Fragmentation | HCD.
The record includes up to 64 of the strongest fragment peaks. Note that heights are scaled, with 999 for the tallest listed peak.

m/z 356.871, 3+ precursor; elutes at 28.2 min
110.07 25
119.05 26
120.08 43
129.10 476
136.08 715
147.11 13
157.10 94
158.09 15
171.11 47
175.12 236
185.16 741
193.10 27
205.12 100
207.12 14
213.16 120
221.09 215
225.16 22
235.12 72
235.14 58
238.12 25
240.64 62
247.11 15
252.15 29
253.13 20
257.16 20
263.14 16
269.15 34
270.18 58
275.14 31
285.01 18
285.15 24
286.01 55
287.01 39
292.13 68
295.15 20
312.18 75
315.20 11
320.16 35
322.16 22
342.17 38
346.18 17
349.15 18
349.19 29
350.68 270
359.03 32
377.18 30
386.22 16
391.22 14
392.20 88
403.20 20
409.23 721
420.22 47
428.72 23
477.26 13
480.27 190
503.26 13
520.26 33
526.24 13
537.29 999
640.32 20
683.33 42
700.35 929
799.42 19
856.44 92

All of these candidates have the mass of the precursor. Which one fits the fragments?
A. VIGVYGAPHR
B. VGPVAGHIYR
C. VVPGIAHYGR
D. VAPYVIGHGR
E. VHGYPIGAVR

Answer A: VIGVYGAPHR.

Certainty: very strong, 99%
Peak identities:
175.12  y1 +R
312.18  y2 +H
409.23  y3 +P
205.12  y3++
480.27  y4 +A
240.64  y4++
537.29  y5 +G
269.15  y5++
700.35  y6 +Y
350.68  y6++
799.42  y7 +V
856.44  y8 +G
428.72  y8++
213.16  b2 +VI
270.18  b3 +G
158.09  y1-NH3
295.15  y2-NH3
391.22  y3-H2O
392.20  y3-NH3
520.26  y5-NH3
683.33  y6-NH3
342.17  y6-NH3++
185.16  a2
129.10  internal-GV-CO
157.10  internal-GV
171.11  internal-IG
193.10  internal-YG-CO
207.12  internal-PH-CO
221.09  internal-YG
235.12  internal-PH
235.14  internal-VY-CO
263.14  internal-VY
292.13  internal-YGA
320.16  internal-GVY
377.18  internal-GVYG
110.07  imm(H)
136.08  imm(Y)